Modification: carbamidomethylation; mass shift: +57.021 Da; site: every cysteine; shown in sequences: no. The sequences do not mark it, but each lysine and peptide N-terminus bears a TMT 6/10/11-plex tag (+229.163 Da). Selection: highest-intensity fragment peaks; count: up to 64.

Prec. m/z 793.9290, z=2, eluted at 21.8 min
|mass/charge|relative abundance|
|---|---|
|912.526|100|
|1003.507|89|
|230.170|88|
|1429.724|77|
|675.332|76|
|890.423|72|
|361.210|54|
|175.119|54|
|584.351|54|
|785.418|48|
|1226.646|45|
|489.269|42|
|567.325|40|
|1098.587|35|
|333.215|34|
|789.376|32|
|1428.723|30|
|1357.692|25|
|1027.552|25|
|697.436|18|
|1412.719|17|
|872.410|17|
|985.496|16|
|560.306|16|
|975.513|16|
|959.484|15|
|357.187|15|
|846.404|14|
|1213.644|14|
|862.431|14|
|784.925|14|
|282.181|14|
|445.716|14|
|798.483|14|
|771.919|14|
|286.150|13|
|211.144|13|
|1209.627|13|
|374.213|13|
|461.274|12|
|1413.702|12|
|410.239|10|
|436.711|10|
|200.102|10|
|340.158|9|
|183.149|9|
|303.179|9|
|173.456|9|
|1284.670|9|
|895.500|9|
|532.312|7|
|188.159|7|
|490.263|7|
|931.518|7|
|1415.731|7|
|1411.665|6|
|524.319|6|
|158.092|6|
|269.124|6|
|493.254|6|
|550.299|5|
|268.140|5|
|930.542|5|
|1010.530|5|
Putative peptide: MQADNTLPLAQR (firm)
PTMs: only the fixed ones
Backbone bonds with an ion: 10 of 11
Identified fragments:
| m/z | ion |
|---|---|
| 158.09 | y(1)-NH3 |
| 175.12 | y(1) |
| 183.15 | internal LP-CO |
| 200.10 | internal QA |
| 211.14 | internal LP |
| 230.17 | intact tag |
| 282.18 | internal PLA |
| 286.15 | y(2)-NH3 |
| 303.18 | y(2) |
| 333.22 | a(1) |
| 357.19 | y(3)-NH3 |
| 361.21 | b(1) |
| 374.21 | y(3) |
| 410.24 | internal PLAQ |
| 461.27 | a(2) |
| 489.27 | b(2) |
| 532.31 | a(3) |
| 560.31 | b(3) |
| 567.33 | y(5)-NH3 |
| 584.35 | y(5) |
| 675.33 | b(4) |
| 697.44 | y(6) |
| 784.93 | precursor-H2O 2+ |
| 785.42 | precursor-NH3 2+ |
| 789.38 | b(5) |
| 798.48 | y(7) |
| 862.43 | a(6) |
| 872.41 | b(6)-H2O |
| 890.42 | b(6) |
| 895.50 | y(8)-NH3 |
| 912.53 | y(8) |
| 975.51 | a(7) |
| 985.50 | b(7)-H2O |
| 1003.51 | b(7) |
| 1010.53 | y(9)-NH3 |
| 1027.55 | y(9) |
| 1098.59 | y(10) |
| 1209.63 | y(11)-NH3 |
| 1213.64 | b(9) |
| 1226.65 | y(11) |
| 1284.67 | b(10) |

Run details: The sample was taken from Arabidopsis thaliana. Quantitative proteomics of Arabidopsis thaliana seedlings comparing the gr1 mutant with wild type. Samples were TMT 6-plex labelled, pooled and fractionated by high pH reverse-phase HPLC, so each run is one fraction of the mixed sample. Sample details: material: seedling. Digestion enzyme: trypsin. The fragmentation method was HCD, and the measurements were made on Q Exactive.